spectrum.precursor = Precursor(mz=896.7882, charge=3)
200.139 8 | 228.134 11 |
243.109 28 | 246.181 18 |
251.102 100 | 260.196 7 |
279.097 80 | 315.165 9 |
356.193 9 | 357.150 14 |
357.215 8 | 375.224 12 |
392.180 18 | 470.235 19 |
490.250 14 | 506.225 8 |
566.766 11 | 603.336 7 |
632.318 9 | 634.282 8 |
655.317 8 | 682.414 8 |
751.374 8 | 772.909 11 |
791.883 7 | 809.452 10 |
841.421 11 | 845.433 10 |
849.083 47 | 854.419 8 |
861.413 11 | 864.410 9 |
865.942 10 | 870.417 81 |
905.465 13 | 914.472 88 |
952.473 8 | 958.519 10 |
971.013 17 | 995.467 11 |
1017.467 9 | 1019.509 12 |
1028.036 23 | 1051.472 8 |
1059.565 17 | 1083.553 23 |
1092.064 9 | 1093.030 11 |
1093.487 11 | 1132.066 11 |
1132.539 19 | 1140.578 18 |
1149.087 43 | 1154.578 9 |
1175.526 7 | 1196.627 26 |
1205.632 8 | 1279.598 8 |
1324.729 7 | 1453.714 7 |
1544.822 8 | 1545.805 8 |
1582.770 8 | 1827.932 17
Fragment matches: 246.181 y2 +VK | 375.224 y3 +E | 490.250 y4 +D | 603.336 y5 +I | 845.433 y7 +NQ | 958.519 y8 +L | 1059.565 y9 +T | 1196.627 y10 +H | 1324.729 y11 +K | 772.909 y13^2+ +GY | 865.942 y14^2+ +W | 1827.932 y15 +P | 914.472 y15^2+ | 971.013 y16^2+ +L | 1028.036 y17^2+ +N | 1092.064 y18^2+ +Q | 1149.087 y19^2+ +N | 1205.632 y20^2+ +I | 279.097 b2 +DY | 392.180 b3 +I | 506.225 b4 +N | 634.282 b5 +Q | 861.413 b7 +NL | 357.215 y3-H2O | 905.465 y15-H2O^2+ | 1083.553 y18-NH3^2+ | 1140.578 y19-NH3^2+ | 251.102 a2 | 200.139 int. IN-CO | 228.134 int. IN | 243.109 int. NQ | 356.193 int. INQ | 357.150 int. NQN | 470.235 int. INQN | 632.318 int. PWGYK
Best candidate: DYINQNLPWGYKHTLNQIDEVK - 99%
Modified residues: none; Chemical formula: C122H182N32O37; Monoisotopic mass: 2687.3344 Da; Precursor mass error: +3.1 ppm; Explained intensity: 66%; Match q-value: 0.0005; Protein: Alpha-2-HS-glycoprotein (AHSG, P02765); Protein positions: 46-67; Organism: Homo sapiens; Precursor neutral mass: 2687.343 Da

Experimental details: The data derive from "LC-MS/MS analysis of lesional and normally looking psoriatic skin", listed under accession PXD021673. This sample is of Homo sapiens origin. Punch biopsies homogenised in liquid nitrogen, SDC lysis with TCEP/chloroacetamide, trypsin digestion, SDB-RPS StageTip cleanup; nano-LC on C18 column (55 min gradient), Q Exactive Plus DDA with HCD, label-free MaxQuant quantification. Sample details: material: healthy skin; clinical group: healthy volunteer. Proteins were cut into peptides with trypsin. Fragmentation | HCD.